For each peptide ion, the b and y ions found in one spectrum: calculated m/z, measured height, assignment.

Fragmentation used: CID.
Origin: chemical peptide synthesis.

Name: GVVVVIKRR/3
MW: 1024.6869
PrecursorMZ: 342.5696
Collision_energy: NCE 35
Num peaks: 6
157.097 60 b2
175.119 10 y1
256.166 20 b3
336.237 20 y5++
385.772 200 y6++
435.306 999 y7++

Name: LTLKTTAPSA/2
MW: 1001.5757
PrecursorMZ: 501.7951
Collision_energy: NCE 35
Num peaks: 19
177.087 10 y2
215.139 100 b2
274.140 539 y3
328.223 10 b3
329.710 10 b6++
345.177 150 y4
394.729 80 y8++
413.755 420 b8++
445.253 50 y9++
446.225 30 y5
456.318 70 b4
457.271 310 b9++
547.272 40 y6
557.366 20 b5
658.413 190 b6
675.367 90 y7
729.451 999 b7
788.451 280 y8
889.499 20 y9

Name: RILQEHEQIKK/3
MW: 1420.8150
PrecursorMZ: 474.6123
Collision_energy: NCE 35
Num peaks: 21
147.113 60 y1
275.208 20 y2
383.277 80 b3
388.292 20 y3
389.222 170 b6++
391.730 140 y6++
453.743 210 b7++
511.335 70 b4
516.350 30 y4
517.773 999 b8++
574.315 460 b9++
576.822 10 y9++
633.364 20 y10++
638.362 480 b10++
640.378 180 b5
645.393 100 y5
777.437 50 b6
782.452 20 y6
906.479 40 b7
1034.538 40 b8
1147.622 30 b9

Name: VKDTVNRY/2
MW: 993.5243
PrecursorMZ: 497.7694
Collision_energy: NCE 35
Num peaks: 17
182.081 30 y1
228.171 150 b2
272.160 20 b5++
326.674 20 y5++
338.182 30 y2
343.198 80 b3
384.188 30 y6++
407.233 150 b7++
444.245 40 b4
448.235 420 y7++
452.225 130 y3
543.314 40 b5
551.294 100 y4
652.341 230 y5
767.368 999 y6
813.458 30 b7
895.463 10 y7

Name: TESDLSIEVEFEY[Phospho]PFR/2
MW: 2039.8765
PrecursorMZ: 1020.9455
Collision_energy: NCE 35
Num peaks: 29
419.240 230 y3
433.157 30 b4
546.241 10 b5
583.750 20 y8++
633.273 60 b6
662.270 350 y4
704.813 40 y10++
746.357 120 b7
791.312 120 y5
804.871 100 y12++
862.384 80 y13++
875.399 180 b8
905.900 110 y14++
938.381 999 y6
970.422 210 y15++
974.468 430 b9
1067.423 150 y7
1103.510 220 b10
1166.492 460 y8
1250.579 110 b11
1295.534 829 y9
1379.621 220 b12
1408.618 260 y10
1495.651 320 y11
1608.734 140 y12
1622.651 220 b13
1723.761 10 y13
1810.794 20 y14
1866.772 70 b15

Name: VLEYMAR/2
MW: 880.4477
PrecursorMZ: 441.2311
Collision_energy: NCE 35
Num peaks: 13
175.119 10 y1
213.160 310 b2
246.156 50 y2
335.155 20 y5++
342.202 100 b3
377.197 50 y3
391.697 30 y6++
505.266 30 b4
540.260 230 y4
636.306 10 b5
669.302 999 y5
707.343 20 b6
782.387 60 y6

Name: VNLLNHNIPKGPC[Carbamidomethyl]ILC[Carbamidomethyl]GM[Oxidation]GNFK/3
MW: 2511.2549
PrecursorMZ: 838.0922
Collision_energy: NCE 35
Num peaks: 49
327.203 60 b3
408.224 20 y3
415.170 20 y7++
440.287 30 b4
465.246 60 y4
471.712 20 y8++
508.288 50 b9++
528.254 20 y9++
554.330 40 b5
572.335 50 b10++
600.846 50 b11++
608.270 20 y10++
612.281 60 y5
649.372 50 b12++
656.796 150 y11++
669.302 140 y6
685.307 180 y12++
691.389 140 b6
729.388 110 b13++
749.354 100 y13++
785.930 160 b14++
797.881 579 y14++
805.432 559 b7
829.333 999 y7
842.472 20 b15++
854.423 140 y15++
911.444 230 y16++
918.516 649 b8
922.487 50 b16++
942.417 200 y8
950.998 70 b17++
979.974 300 y17++
1015.568 30 b9
1024.516 50 b18++
1036.995 519 y18++
1053.026 50 b19++
1055.501 90 y9
1093.537 220 y19++
1110.048 110 b20++
1143.663 140 b10
1150.079 130 y20++
1183.582 130 b21++
1200.685 40 b11
1207.100 30 y21++
1215.532 40 y10
1297.738 10 b12
1312.585 60 y11
1369.606 100 y12
1594.754 40 y14

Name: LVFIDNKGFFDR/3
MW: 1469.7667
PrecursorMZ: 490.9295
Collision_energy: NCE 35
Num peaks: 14
213.160 120 b2
360.228 30 b3
437.214 20 y3
442.225 50 y7++
444.253 20 b8++
473.312 100 b4
499.738 90 y8++
517.787 30 b9++
556.280 90 y9++
584.283 10 y4
588.339 30 b5
629.814 999 y10++
641.304 20 y5
679.349 40 y11++

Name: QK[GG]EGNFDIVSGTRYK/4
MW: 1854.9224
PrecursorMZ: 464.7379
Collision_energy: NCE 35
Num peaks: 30
284.166 10 y4++
308.515 30 y8+++
310.176 40 y2
312.677 20 y5++
336.159 10 b5++
346.857 30 y9+++
356.193 140 y6++
371.204 20 b2
395.880 340 y10+++
405.727 400 y7++
409.693 40 b6++
433.895 40 y11+++
452.902 20 y12+++
495.916 10 y13+++
500.246 20 b3
516.258 10 b13+++
519.783 999 y9++
523.749 40 b8++
557.268 20 b4
567.325 10 y4
570.613 20 b14+++
573.283 20 b9++
576.629 30 y14+++
593.317 260 y10++
624.346 30 y5
650.338 20 y11++
671.311 40 b5
678.849 20 y12++
711.378 120 y6
743.370 10 y13++

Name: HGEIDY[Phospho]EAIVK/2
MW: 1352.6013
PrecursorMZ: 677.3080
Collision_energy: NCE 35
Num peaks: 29
195.088 50 b2
246.181 300 y2
276.624 100 b5++
280.176 30 y5++
324.130 200 b3
359.265 160 y3
398.139 80 b6++
401.691 60 y6++
430.302 280 y4
437.214 190 b4
459.204 70 y7++
462.660 100 b7++
498.179 180 b8++
515.746 130 y8++
552.241 450 b5
554.721 140 b9++
559.345 130 y5
580.268 160 y9++
604.255 260 b10++
795.271 110 b6
802.375 539 y6
917.402 400 y7
924.313 240 b7
995.351 569 b8
1030.486 500 y8
1108.435 999 b9
1159.528 190 y9
1207.503 500 b10
1216.550 509 y10

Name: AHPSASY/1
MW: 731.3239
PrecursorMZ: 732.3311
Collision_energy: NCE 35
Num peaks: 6
209.103 10 b2
340.150 20 y3
393.188 10 b4
464.225 60 b5
524.235 999 y5
551.257 100 b6